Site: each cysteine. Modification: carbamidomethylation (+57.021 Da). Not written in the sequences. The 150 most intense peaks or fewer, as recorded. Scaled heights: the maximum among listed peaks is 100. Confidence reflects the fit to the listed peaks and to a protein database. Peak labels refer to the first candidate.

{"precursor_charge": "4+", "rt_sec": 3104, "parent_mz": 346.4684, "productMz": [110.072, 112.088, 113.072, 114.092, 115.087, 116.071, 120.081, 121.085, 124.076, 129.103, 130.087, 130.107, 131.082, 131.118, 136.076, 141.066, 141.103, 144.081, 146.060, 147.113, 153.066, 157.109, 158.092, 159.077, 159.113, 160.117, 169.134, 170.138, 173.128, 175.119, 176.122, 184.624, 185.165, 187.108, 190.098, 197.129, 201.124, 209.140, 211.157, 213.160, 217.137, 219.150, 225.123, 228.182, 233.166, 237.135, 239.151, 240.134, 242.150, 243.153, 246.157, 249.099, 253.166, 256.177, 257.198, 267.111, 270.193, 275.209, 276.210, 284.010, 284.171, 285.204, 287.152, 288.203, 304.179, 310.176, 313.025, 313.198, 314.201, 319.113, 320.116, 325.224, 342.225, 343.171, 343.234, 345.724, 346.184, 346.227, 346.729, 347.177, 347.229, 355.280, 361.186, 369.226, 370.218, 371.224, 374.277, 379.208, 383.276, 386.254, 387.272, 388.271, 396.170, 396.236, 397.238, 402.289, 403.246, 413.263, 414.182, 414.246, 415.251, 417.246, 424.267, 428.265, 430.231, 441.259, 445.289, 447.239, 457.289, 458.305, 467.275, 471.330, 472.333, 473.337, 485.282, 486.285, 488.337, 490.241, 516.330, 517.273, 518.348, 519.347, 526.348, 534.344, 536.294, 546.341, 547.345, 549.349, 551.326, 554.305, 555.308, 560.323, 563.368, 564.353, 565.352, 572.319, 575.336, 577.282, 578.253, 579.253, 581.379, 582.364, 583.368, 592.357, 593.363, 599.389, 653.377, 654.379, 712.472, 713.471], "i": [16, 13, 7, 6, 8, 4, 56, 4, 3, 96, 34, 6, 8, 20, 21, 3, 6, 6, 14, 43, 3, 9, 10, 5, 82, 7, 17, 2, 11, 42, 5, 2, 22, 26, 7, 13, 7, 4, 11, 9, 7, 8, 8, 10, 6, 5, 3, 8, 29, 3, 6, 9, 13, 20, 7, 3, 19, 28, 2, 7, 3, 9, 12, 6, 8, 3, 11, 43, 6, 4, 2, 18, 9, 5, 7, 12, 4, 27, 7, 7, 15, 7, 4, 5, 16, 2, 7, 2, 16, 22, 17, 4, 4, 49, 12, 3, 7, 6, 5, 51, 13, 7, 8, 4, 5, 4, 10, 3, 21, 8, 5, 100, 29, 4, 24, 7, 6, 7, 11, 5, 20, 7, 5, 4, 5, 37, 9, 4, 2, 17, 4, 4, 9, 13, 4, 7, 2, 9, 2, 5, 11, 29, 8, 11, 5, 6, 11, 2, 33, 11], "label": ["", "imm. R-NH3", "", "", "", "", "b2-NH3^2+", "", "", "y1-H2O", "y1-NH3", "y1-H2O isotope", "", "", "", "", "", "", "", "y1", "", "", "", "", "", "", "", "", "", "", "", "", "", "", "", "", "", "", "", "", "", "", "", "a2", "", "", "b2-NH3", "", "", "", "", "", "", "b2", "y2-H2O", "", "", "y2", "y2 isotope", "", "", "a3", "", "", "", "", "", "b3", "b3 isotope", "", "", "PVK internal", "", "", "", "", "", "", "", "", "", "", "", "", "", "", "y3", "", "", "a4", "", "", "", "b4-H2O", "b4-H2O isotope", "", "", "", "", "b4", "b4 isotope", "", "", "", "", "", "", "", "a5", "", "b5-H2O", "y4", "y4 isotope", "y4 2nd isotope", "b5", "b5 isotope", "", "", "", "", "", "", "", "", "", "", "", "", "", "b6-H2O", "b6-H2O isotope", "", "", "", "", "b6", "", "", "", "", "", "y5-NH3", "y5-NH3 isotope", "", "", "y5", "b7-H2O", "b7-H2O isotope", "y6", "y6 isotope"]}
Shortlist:
* RVGTASVLQPVKK (0.99)
Modifications: none | Error: +2.9 ppm | Species: Homo sapiens | Precursor neutral mass: 1381.844 Da

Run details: The biological source of the sample is Homo sapiens. Experimental condition: strain: HEK293T; material: cells; method: Q Exactive, data-dependent MS/MS. Enzyme used for proteolysis: trypsin. Fragmentation by HCD.